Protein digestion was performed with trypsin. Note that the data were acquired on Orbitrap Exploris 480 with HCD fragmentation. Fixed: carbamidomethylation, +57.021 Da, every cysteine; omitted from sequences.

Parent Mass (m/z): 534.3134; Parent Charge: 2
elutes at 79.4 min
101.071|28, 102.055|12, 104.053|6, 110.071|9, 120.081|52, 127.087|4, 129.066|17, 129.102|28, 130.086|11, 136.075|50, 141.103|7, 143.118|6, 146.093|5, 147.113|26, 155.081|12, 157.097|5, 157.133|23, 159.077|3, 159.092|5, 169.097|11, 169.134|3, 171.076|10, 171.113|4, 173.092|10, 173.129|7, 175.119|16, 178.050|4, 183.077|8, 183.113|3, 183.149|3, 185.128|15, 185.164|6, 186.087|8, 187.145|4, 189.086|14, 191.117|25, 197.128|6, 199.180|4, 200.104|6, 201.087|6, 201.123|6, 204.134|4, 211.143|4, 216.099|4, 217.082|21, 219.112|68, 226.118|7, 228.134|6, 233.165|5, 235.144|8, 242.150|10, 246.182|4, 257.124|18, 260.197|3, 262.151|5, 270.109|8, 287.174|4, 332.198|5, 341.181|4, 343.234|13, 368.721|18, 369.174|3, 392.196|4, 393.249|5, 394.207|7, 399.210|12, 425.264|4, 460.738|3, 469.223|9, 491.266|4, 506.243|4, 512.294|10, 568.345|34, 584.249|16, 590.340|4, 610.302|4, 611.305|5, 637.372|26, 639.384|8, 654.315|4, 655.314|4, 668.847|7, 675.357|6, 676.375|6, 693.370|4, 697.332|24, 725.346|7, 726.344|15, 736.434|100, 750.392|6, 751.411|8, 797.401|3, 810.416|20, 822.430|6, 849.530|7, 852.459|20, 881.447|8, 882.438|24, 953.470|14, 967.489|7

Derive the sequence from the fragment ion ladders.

The uncharged mass of the precursor at m/z 534.3134 (2+) is 1066.612 Da.

y ions in order from the C-terminus, measured from water plus a proton (19.018):
y1 147.113: +128.095 = K
y2 246.182: +99.069 = V
y3 343.234: +97.052 = P
y5 568.345: +225.111 = perhaps P + Q (order unknown)
y6 639.384: +71.039 = A
y7 736.434: +97.050 = P
How far from the last y ion to MH+? 331.19 = an unassigned stretch

Start at 1.007 (a proton) and follow the b series from the N-terminus:
b2 219.112: +218.105 = perhaps A + F (order unknown)
b3 332.198: +113.086 = L/I

The steps fix {218.105}LPA{225.111}PVK, where a mass stands for residues that they leave open. L stands for leucine or isoleucine, which have the same mass.

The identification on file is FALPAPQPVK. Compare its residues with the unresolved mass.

218.105: FA, 218.106 by calculation
225.111: PQ, 225.111 by calculation
Calculated mass 1066.618 Da; observed 1066.612 Da.

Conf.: secure, 99%
Assignments: imm. Q (101.071) | imm. F (120.081) | y1-H2O+ (129.102) | y1-NH3+ (130.086) | y1+ (147.113) | a2+ (191.117) | b2+ (219.112) | y2+ (246.182) | b3+ (332.198) | y3+ (343.234) | y7++ (368.721) | internal PAPQ (394.207) | y8++ (425.264) | y5+ (568.345) | y6+ (639.384) | y7+ (736.434)
Apparently also in the isolation window: AGQLLDYMR (2+), giving b2+ (129.066) | y1+ (175.119) | b3+ (257.124) | y3+ (469.223) | y4+ (584.249) | y5+ (697.332) | y6+ (810.416)